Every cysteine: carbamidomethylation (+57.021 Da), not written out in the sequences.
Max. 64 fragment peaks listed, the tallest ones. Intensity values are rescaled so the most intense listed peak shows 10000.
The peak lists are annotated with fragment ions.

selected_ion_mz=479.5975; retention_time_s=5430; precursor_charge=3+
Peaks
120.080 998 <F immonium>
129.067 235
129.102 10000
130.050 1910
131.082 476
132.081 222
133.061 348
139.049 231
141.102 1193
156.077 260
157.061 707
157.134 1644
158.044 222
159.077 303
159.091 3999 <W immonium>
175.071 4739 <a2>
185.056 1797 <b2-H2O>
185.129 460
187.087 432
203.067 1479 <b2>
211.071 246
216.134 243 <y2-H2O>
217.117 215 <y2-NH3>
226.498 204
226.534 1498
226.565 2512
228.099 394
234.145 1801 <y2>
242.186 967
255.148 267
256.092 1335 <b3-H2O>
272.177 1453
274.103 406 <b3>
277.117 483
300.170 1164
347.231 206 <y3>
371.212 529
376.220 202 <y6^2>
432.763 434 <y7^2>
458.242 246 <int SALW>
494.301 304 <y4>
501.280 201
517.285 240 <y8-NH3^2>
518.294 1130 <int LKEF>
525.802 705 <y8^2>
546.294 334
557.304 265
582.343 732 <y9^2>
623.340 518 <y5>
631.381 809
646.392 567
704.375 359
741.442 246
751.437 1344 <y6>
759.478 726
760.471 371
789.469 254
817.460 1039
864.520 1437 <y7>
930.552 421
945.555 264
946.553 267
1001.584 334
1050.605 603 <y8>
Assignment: DSALWLKEFLKS
Posterior probability: 99%
Modifications: none | Theoretical neutral mass: 1435.7711 Da | Mass error: -0.3 ppm | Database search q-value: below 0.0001 | Protein match: Beta-glucosidase (Ferpe_0040, H9U9K9) | Location: 427-438 | Order not fixed by the main ion series: D1-S2, K11-S12

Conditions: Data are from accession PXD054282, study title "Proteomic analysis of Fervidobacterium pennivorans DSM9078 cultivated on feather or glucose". The sample comes from Fervidobacterium pennivorans DSM 9078. Sample details: strain: DSM 9078; genome: CP003260. enzyme=trypsin. The experiment used Orbitrap Exploris 480 as its mass spectrometer.